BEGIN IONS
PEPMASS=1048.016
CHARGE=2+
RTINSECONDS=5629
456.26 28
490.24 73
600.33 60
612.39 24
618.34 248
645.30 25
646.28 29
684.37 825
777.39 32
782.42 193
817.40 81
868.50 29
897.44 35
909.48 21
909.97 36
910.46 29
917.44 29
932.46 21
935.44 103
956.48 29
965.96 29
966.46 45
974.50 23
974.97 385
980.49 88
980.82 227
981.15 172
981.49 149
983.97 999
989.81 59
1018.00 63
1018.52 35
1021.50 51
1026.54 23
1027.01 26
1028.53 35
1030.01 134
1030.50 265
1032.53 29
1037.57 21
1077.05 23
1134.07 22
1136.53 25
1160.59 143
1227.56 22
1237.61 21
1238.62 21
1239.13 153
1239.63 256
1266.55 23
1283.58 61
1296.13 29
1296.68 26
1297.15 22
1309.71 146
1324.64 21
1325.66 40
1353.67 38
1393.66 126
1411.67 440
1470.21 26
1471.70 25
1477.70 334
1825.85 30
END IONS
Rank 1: LRGELDALYEAMDRWEK
Reliability: almost certain
Molecular formula: C92H143N25O29S; Cleavages seen: 8 of 16; Observed mass: 2094.017 Da
Interpreted peaks:
| m/z | ion |
|---|---|
| 456.26 | b4 |
| 600.33 | y4-H2O |
| 618.34 | y4 |
| 684.37 | b6 |
| 817.40 | b14++ |
| 868.50 | b8 |
| 917.44 | y7-H2O |
| 935.44 | y7 |
| 965.96 | b16-H2O++ |
| 966.46 | b16-NH3++ |
| 974.97 | b16++ |
| 1160.59 | b10 |
| 1227.56 | y9 |
| 1393.66 | y11-H2O |
| 1411.67 | y11 |
| 1477.70 | b13 |
| 1825.85 | y15 |

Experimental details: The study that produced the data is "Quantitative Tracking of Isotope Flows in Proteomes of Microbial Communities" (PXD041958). The study develops a proteomic stable isotope probing method that identifies and quantifies 15N incorporation into thousands of proteins from microbial community samples. It was validated with acid mine drainage biofilm standards of known 15N enrichment and then used to follow 15N flow from established into regrowing biofilms over time. These runs are repeat injections of one dynamic SIP sample at the first time point. Sample details: organism: acid mine drainage microbial community; material: biofilm; time: time point 0; setting: laboratory bioreactor, 40 °C, aerobic. Proteins were proteolysed with trypsin. For these measurements the instrument was LTQ Orbitrap Velos and fragmentation was done by CID.